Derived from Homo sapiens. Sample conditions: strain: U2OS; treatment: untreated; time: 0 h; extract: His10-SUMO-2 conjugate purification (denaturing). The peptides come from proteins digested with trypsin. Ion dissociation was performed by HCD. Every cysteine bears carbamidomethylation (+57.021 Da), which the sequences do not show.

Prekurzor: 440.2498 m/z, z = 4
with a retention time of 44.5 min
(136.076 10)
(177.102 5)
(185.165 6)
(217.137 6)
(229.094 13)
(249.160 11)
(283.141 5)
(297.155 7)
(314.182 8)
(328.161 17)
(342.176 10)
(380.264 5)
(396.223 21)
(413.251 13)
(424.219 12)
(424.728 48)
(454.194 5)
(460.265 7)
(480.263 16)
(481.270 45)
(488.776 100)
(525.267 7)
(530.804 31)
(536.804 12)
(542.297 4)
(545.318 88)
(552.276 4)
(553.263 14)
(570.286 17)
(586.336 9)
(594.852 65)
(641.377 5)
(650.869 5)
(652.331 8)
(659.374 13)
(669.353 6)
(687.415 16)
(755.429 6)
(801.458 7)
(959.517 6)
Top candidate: VGGNIEVLGFNARQRK (prob. 90%)
Monoisotopic mass: 1756.9696 Da
Precursor mass error: +0.3 ppm
Share of listed intensity explained: 62%
Cleavages seen: 6 of 15
Neutral mass: 1756.970 Da
Fragment matches: 229.094 = int(GGN), 328.161 = b4, 342.176 = int(GGNI), 424.219 = b5-NH3, 460.265 = y7 2+, 480.263 = y8-NH3 2+, 488.776 = y8 2+, 536.804 = y9-NH3 2+, 542.297 = a6, 545.318 = y9 2+, 552.276 = b6-H2O, 553.263 = b6-NH3, 570.286 = b6, 586.336 = y10-NH3 2+, 594.852 = y10 2+, 652.331 = b7-NH3, 659.374 = y11 2+, 669.353 = b7, 755.429 = y6-NH3, 959.517 = y8-NH3